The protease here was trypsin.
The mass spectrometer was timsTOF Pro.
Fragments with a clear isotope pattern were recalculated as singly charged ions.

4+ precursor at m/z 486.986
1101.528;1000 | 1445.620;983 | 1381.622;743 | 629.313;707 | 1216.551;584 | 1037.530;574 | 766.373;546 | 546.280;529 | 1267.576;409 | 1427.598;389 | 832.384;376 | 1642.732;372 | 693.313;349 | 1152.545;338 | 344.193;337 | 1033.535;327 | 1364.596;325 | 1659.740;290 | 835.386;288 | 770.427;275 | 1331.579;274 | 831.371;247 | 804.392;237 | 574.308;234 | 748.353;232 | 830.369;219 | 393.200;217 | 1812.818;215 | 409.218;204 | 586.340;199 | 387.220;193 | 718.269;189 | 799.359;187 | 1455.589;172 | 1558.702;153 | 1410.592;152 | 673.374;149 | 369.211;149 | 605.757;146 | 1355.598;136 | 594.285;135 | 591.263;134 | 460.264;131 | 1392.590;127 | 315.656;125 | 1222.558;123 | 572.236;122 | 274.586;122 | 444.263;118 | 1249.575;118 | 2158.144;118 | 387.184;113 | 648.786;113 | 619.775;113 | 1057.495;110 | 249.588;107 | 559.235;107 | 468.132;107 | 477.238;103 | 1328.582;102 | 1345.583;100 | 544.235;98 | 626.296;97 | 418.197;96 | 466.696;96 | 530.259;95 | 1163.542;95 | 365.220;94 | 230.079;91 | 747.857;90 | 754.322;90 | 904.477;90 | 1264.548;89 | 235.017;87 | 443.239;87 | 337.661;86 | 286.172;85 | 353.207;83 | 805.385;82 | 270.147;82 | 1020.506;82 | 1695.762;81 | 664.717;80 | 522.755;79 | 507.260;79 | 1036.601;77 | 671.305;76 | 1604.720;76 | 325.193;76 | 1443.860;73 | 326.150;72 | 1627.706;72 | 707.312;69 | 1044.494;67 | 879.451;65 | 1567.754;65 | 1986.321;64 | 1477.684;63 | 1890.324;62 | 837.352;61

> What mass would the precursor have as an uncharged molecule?
The neutral mass is 1943.915 Da, from (m/z − 1.00728) × 4.

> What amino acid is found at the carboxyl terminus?
Arginine, written R.

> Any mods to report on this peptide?
Yes, record oxidation on M13.

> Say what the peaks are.
y(9) = 1101.528; y(12) = 1445.620; b(13)-H2O = 1381.622; y(5)-CH4SO = 629.313; y(10) = 1216.551; y(9)-CH4SO = 1037.530; y(6)-CH4SO = 766.373; y(4) = 546.280; y(11)-CH4SO = 1267.576; y(12)-H2O = 1427.598; y(14)-NH3 = 1642.732; y(5) = 693.313; y(10)-CH4SO = 1152.545; y(14) = 1659.740; y(11) = 1331.579; y(6) = 830.369; y(3) = 409.218; b(4) = 387.220; y(13) = 1558.702; b(4)-H2O = 369.211; internal DGTL = 387.184; b(3) = 286.172; y(8)++ = 522.755; y(8) = 1044.494; y(7)-CH4SO = 879.451

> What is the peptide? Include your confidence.
- VSVTINDDGTLHM[+15.9949]HFSR (near certain, 99%)

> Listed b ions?
b3 and b4.

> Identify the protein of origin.
RNA-binding protein NOB1 (Nob1, Q8BW10), residues 287 to 303.